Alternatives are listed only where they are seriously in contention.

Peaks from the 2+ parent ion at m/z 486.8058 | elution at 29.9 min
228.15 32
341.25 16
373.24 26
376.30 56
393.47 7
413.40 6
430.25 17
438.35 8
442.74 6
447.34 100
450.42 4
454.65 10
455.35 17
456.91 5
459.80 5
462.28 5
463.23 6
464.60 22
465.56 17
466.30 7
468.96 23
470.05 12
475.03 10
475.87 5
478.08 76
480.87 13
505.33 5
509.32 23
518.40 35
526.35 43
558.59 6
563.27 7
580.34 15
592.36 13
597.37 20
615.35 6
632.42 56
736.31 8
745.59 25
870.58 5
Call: LNINAAK[TMT6plex] 0.99
Modified residues: a TMT 6/10/11-plex tag on K7
Elemental formula: C40[13C]4H78N11[15N]O12
Monoisotopic mass: 971.5967 Da
Mass error: +0.4 ppm
Matched intensity: 73%
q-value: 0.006
Protein match: Adenosine deaminase (ADA, P00813)
Protein positions: 325-331
Residues the ladder does not order: L1-N2
Marked peaks:
228.15 32 b2
341.25 16 b3
373.24 26 y5(2+)
376.30 56 y1
393.47 7 ?
413.40 6 ?
430.25 17 y6(2+) or y2-NH3
438.35 8 b4-NH3
442.74 6 ?
447.34 100 y2
450.42 4 ?
454.65 10 ?
455.35 17 b4
456.91 5 ?
459.80 5 ?
462.28 5 ?
463.23 6 ?
464.60 22 ?
465.56 17 ?
466.30 7 ?
468.96 23 ?
470.05 12 ?
475.03 10 ?
475.87 5 ?
478.08 76 p-H2O(2+)
480.87 13 ?
505.33 5 ?
509.32 23 b5-NH3
518.40 35 y3
526.35 43 b5
558.59 6 ?
563.27 7 ?
580.34 15 b6-NH3
592.36 13 ?
597.37 20 b6
615.35 6 y4-NH3
632.42 56 y4
736.31 8 ?
745.59 25 y5
870.58 5 ?

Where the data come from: Species sampled: Homo sapiens. Sample conditions: run type: fraction series; strain: Jurkat; material: cells; health: T-cell acute lymphoblastic leukemia cell line; time: 4 hours; tmt channels: vehicle (DMSO) x3, ALV1 1 µM, ALV2 1 µM; fraction: 15. The digesting enzyme was trypsin. MS/MS on Orbitrap Fusion Lumos, fragmentation by CID. The fragment scans are low resolution (about ±0.5 m/z).